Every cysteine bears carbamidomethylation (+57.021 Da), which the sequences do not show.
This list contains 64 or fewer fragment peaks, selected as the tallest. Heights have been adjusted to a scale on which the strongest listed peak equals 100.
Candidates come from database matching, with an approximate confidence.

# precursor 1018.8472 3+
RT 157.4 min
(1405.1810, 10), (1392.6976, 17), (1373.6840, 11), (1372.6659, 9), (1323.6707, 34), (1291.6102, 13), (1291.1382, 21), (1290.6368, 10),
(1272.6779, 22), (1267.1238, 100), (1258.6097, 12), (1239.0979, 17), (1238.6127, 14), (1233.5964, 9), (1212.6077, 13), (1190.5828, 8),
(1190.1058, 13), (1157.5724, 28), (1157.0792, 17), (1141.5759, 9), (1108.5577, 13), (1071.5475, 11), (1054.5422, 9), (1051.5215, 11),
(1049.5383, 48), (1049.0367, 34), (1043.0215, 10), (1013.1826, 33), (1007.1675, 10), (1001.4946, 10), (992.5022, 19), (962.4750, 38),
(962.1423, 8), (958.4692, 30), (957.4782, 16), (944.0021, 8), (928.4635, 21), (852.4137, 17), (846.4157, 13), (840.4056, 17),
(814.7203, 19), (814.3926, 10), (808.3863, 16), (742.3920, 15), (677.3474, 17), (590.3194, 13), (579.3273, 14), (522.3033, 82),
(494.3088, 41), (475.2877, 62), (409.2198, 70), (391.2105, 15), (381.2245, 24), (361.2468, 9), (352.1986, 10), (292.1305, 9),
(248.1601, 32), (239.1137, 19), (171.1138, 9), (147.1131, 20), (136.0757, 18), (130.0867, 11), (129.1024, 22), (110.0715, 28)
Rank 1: GITHIGYTDLPSRMATQASTLYSN(+0.98)NITK
Confidence in the match: 95%
Other possibilities: none in contention
Chemical formula: C132H212N36O45S
Calculated monoisotopic mass: 3053.5128 Da
Error: +2.3 ppm
Share of listed intensity explained: 78%
Backbone bonds with an ion: 19 of 27
Species: Homo sapiens
Fragment ions: 110.0715 -> imm(H); 129.1024 -> y1-H2O; 130.0867 -> y1-NH3; 136.0757 -> imm(Y); 147.1131 -> y1; 171.1138 -> b2; 239.1137 -> internal TH; 248.1601 -> y2; 352.1986 -> internal ITH; 361.2468 -> y3; 381.2245 -> a4; 391.2105 -> b4-H2O; 409.2198 -> b4; 475.2877 -> y4; 494.3088 -> a5; 522.3033 -> b5; 579.3273 -> b6; 590.3194 -> y5; 677.3474 -> y6; 742.3920 -> b7; 840.4056 -> y7; 928.4635 -> y25 3+; 957.4782 -> b18 2+; 958.4692 -> b9; 962.1423 -> y26 3+; 992.5022 -> y18 2+; 1013.1826 -> p-NH3 3+; 1043.0215 -> b20-NH3 2+; 1049.0367 -> y19 2+; 1049.5383 -> y19 2+ 13C; 1051.5215 -> b20 2+; 1054.5422 -> y9; 1071.5475 -> b10; 1141.5759 -> y10; 1157.0792 -> y21 2+; 1157.5724 -> y21 2+ 13C; 1212.6077 -> y11; 1238.6127 -> y22 2+; 1258.6097 -> y23-NH3 2+; 1267.1238 -> y23 2+; 1290.6368 -> b24 2+; 1291.1382 -> b24 2+ 13C; 1323.6707 -> y24 2+

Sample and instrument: Organism of origin: Homo sapiens. Recorded for this sample: method: Q Exactive, LC-MS/MS. Enzymatic digestion was performed using trypsin. Tandem mass spectra were obtained by HCD.